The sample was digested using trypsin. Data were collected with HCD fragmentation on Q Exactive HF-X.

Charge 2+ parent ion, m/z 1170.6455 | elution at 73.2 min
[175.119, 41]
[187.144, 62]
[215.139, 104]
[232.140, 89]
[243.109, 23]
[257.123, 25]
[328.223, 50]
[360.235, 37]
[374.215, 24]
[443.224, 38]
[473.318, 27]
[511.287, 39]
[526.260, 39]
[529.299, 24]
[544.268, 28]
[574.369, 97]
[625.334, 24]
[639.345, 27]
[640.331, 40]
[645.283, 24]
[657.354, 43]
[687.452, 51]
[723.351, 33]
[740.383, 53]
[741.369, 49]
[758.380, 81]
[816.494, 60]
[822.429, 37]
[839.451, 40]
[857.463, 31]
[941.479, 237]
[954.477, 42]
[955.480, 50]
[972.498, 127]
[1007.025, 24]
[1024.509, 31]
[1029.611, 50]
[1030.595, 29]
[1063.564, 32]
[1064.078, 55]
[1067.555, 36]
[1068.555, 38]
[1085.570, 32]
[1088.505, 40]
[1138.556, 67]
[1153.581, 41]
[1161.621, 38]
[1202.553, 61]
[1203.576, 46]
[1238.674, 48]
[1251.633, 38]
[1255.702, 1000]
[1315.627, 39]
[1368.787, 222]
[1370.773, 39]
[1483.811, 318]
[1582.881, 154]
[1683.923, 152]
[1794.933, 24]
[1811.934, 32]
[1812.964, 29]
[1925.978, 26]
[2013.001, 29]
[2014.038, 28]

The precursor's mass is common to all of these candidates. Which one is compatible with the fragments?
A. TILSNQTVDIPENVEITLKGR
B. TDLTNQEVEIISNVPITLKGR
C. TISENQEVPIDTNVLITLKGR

TILSNQTVDIPENVEITLKGR, option A.

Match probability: 99%
Interpreted peaks: y1 175.12, y2 232.14, y3 360.24, y4 473.32, y5 574.37, y6 687.45, y7 816.49, y9 1029.61, y11 1255.70, y12 1368.79, y13 1483.81, y14 1582.88, y15 1683.92, y18(2+) 1007.03, b2 215.14, b3 328.22, b5 529.30, b6 657.35, b8 857.46, b9 972.50, y11-NH3 1238.67, b5-H2O 511.29, b6-H2O 639.35, b6-NH3 640.33, b9-NH3 955.48, b10-NH3 1068.56, a2 187.14, NQ internal 243.11, LSNQ internal 443.22